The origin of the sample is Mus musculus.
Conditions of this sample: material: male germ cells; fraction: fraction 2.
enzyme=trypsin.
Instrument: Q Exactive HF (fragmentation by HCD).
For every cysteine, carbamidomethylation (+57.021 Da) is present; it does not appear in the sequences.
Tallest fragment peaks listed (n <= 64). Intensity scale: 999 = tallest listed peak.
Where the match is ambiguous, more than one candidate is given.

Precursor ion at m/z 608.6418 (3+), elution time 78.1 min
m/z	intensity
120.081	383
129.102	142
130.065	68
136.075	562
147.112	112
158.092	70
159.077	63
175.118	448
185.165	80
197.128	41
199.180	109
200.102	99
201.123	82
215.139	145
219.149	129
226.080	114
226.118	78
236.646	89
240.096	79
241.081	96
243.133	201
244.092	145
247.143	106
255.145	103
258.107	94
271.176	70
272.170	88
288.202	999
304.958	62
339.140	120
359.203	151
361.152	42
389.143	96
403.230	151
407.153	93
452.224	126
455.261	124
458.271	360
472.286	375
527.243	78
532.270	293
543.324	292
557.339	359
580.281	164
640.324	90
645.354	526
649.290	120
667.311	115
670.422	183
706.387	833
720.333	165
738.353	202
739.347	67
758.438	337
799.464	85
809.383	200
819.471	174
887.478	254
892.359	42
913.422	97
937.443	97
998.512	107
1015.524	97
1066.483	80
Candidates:
- NSHLQSAAQELLEDLR, 99%
Formula: C76H126N24O28 | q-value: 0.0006 | Protein match: Heat shock factor 2-binding protein (Hsf2bp, Q9D4G2) | Residues the ladder does not order: N1-H3
Ion assignments: 158.092 y1-NH3, 175.118 y1, 271.176 y2-NH3, 288.202 y2, 339.140 b3, 403.230 y3, 452.224 b4, 532.270 y4, 580.281 b5, 645.354 y5, 667.311 b6, 720.333 b7-H2O, 738.353 b7, 758.438 y6, 809.383 b8, 887.478 y7, 937.443 b9, 998.512 y8-NH3, 1066.483 b10
Likely co-fragmented peptide: TPQEAITDGLEIVVSPR/3 at m/z 608.99, with 272.170 y2, 359.203 y3, 458.271 y4, 527.243 b5, 557.339 y5, 640.324 b6, 670.422 y6, 799.464 y7, 913.422 b9